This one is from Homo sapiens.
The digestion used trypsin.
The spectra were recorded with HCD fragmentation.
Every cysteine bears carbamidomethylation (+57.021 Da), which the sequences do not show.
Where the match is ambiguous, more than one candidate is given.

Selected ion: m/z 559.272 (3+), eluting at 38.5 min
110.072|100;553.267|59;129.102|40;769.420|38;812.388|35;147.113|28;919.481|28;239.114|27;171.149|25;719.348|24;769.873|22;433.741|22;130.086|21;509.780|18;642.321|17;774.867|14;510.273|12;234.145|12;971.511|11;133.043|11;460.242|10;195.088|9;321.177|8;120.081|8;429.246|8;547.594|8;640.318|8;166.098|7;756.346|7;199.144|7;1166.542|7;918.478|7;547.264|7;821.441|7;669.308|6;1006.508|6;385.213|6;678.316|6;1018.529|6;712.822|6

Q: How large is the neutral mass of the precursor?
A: The expression (m/z − 1.00728) × 3 evaluates to 1674.794 Da.

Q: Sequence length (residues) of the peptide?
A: It has 15 residues.

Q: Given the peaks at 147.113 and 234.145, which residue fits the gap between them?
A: Gap 87.032: serine (S), residue mass 87.032.

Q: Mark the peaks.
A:
y1 147.113
y2 234.145
y3 321.177
y9 1006.508
y10 1166.542
y11^2 640.318
y13^2 719.348
y14^2 769.873
b2 239.114
b5 510.273
b12^2 678.316
y1-H2O 129.102
y1-NH3 130.086
b12-H2O^2 669.308
b13-H2O^2 712.822
b14-H2O^2 756.346
precursor-H2O^3 553.267
immonium H 110.072
immonium C(cam) 133.043

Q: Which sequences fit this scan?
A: HTSALCNACRIASSK [confident, 99%]

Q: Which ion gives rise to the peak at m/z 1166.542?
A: mz=1166.542; ion=y10; description=the last 10 residues (CNACRIASSK), charge 1+

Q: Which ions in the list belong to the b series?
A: b2, b5 and b12.